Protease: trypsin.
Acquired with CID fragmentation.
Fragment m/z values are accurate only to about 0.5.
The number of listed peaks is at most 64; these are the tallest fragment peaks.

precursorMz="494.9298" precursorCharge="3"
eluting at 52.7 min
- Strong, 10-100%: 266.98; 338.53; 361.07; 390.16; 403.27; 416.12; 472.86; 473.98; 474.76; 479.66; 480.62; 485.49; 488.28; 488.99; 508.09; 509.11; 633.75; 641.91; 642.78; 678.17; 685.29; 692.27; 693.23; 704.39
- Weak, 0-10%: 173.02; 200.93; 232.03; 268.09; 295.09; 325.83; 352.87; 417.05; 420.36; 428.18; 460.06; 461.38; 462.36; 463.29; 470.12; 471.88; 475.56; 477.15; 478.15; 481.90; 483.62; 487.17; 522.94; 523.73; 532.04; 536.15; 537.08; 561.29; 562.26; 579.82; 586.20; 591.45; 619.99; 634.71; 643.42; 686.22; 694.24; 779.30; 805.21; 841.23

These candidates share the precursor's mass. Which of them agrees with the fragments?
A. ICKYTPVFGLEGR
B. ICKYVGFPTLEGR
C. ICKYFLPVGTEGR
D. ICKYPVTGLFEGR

Option D. Matched b and y ions stand at 13 for A, 9 for B, 9 for C and 15 for D.

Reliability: 99%
Explained peaks: parent-H2O+++ 488.99; y4+ or b4+ 508.09; y9++ or b9++ 488.28; y7++ 390.16; y11++ 633.75; b7++ 403.27; y12++ 685.29; y3+ 361.07; b6+ 704.39; y6+ 678.17; y7+ 779.30; b7+ 805.21; y2+ 232.03